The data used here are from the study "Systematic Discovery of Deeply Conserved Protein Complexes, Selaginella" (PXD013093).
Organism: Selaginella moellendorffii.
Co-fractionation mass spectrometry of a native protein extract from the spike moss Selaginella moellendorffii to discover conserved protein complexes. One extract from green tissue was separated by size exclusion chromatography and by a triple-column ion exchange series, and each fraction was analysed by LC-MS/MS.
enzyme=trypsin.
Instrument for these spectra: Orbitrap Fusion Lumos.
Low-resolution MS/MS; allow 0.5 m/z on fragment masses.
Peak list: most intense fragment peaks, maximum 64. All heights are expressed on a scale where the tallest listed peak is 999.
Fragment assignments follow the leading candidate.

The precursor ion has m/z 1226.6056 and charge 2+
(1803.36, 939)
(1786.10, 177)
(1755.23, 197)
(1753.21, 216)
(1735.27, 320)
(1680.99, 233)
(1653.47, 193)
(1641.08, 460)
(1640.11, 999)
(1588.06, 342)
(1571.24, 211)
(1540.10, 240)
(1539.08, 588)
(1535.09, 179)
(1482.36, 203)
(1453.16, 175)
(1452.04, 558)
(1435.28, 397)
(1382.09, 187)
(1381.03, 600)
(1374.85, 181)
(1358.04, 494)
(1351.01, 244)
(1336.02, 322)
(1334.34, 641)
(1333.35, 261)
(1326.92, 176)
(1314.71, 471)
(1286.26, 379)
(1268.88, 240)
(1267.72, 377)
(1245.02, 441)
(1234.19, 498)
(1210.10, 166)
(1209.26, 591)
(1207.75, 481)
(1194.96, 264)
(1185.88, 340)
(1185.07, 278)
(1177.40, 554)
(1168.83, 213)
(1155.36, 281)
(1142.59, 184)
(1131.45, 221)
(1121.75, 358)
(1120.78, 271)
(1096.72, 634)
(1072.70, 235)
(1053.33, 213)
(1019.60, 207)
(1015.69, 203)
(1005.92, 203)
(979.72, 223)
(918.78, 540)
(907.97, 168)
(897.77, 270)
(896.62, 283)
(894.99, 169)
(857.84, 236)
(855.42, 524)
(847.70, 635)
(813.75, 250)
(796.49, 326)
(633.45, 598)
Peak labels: y5 at 633.45 | y7 at 847.70 | y8 at 918.78 | y10 at 1120.78 | y11 at 1267.72 | y12 at 1381.03 | y13 at 1452.04 | y14 at 1539.08 | y15 at 1640.11 | y16 at 1753.21 | b8 at 813.75 | b11 at 1072.70 | b12 at 1185.88 | b15 at 1535.09 | b9-18 at 896.62 | b12-17 at 1168.83 | b16-18 at 1588.06 | y11 M+1 at 1268.88 | y12 M+1 at 1382.09 | y13 M+1 at 1453.16 | y14 M+1 at 1540.10 | y15 M+1 at 1641.08
Plausible peptides:
1. NAWSVAAITSAIM[Oxidation]TTATIQDNEK | 99%
Molecular formula: C104H170N28O38S
Mass error: +0.6 ppm
Matched intensity: 38%
Cleavages seen: 10 of 22
From protein: Peptidase S8/S53 domain-containing protein (SELMODRAFT_267609, D8RQM6)
Residues: 498-520
Organism: Selaginella moellendorffii
Observed mass: 2451.197 Da
Stretches of unproven order: N1-A7, T17-I18, Q19-K23